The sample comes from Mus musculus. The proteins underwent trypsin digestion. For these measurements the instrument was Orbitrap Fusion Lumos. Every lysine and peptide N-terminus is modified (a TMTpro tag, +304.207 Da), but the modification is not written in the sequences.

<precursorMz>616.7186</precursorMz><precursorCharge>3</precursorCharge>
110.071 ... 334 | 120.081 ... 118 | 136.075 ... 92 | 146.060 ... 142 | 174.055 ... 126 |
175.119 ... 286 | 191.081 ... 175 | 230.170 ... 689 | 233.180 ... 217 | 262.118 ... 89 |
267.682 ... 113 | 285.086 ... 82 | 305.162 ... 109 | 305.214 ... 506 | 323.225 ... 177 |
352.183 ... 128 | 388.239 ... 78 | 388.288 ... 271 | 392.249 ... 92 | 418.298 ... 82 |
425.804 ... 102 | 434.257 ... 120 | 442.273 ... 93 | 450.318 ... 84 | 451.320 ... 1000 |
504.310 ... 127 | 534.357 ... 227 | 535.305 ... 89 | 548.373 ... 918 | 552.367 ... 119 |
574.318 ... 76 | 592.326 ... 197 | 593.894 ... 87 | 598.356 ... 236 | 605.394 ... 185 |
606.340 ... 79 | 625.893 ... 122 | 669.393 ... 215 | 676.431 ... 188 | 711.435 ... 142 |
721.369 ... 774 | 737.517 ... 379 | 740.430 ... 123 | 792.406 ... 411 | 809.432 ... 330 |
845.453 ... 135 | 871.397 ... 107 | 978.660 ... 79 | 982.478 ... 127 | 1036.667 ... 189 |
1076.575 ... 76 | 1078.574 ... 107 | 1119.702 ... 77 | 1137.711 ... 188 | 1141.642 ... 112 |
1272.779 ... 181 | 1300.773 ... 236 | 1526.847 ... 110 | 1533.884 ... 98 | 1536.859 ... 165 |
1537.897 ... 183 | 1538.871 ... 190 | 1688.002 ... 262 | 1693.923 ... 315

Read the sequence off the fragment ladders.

The precursor appears at m/z 616.7186 with charge 3+; its neutral mass is 1847.134 Da.

Stepping through the y ions from the C-terminus, beginning from water plus a proton (19.018):
y1 451.320: +432.302 = K(+304.21)
y2 548.373: +97.053 = P
y3 711.435: +163.062 = Y
Subtracting the last y ion from MH+: 1136.71 = a gap of unknown composition

b series, N-terminal residue first, counted from a proton (1.007):
b1 737.517: +736.510 = K(+304.21) with the terminal +304.21
b? 1036.667: +299.150 = a gap that may be L/I + W (this step gives no order)
b? 1137.711: +101.044 = T
b? 1300.773: +163.062 = Y
MH+ less water exceeds the last b ion by 529.36, corresponding to a gap that may be K(+304.21) + P (this step gives no order)

So far the sequence reads K[299.150]TYPK, with masses in place of the unread parts.

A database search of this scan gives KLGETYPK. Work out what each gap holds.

LGE weighs 299.148, for the gap of 299.150.
Whole peptide: calculated 1847.134 Da, measured 1847.134.

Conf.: 99%
Interpreted peaks:
| m/z | ion |
|---|---|
| 451.32 | y(1)+ |
| 548.37 | y(2)+ |
| 305.21 | tag ion |
| 737.52 | b(1)+ |
| 1300.77 | b(6)+ |
| 1036.67 | b(4)+ |
| 1137.71 | b(5)+ |
| 1272.78 | a(6)+ |
| 711.44 | y(3)+ |
| 425.80 | b(2)++ |
| 136.08 | imm. Y |
| 1119.70 | b(5)-H2O+ |